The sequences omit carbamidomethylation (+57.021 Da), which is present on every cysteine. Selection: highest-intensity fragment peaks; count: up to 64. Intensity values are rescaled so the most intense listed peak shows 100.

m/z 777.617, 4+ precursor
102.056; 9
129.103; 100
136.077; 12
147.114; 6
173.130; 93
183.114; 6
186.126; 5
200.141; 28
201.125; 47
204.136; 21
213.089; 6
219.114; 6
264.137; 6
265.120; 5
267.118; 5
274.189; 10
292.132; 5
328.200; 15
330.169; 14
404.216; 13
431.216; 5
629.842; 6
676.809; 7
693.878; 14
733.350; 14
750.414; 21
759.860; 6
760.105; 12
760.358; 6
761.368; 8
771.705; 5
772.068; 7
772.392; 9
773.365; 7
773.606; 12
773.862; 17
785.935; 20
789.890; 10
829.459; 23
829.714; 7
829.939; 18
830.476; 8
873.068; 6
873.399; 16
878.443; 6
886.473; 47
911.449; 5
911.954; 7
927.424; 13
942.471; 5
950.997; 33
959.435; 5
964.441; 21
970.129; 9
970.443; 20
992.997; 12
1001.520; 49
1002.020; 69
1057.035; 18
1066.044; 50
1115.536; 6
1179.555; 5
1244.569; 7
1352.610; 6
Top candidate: AKQYMEEENYDKIISECSKEIDAEGK (90%)
Modifications: only the fixed ones
Formula: C131H207N33O50S2
Intensity explained: 33%
Cleavages seen: 13 of 25
Taxon: Homo sapiens
Observed mass: 3106.439 Da
Peak annotations:
- y1, 147.11
- y2, 204.14
- y4, 404.22
- y7, 761.37
- y12, 1352.61
- y12^2, 676.81
- y13^2, 733.35
- y14^2, 789.89
- y16^2, 911.45
- y17^2, 993.00
- y22^3, 873.07
- y23^3, 927.42
- y25^4, 759.86
- b2, 200.14
- b3, 328.20
- y1-18, 129.10
- y2-18, 186.13
- b2-17, 183.11
- precursor-17^4, 773.37
- imm E, 102.06
- imm Y, 136.08
- y25^4 isotope, 760.11
- y25^4 2nd isotope, 760.36
- y22^3 isotope, 873.40
- y16^2 isotope, 911.95

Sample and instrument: The sample originates from Homo sapiens. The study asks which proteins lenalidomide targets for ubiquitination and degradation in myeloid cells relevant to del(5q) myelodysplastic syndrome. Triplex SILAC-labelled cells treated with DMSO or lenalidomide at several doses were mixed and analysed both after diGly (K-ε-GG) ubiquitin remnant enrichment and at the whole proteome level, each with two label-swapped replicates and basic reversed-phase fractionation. Sample conditions: extract: whole proteome; method: triplex SILAC (light/medium/heavy), basic reversed-phase fractionation, Q Exactive; silac mix: light DMSO, medium lenalidomide 1 uM, heavy lenalidomide 10 uM; fraction: 16. Peptides were produced with trypsin as the protease. Fragmentation was carried out by HCD.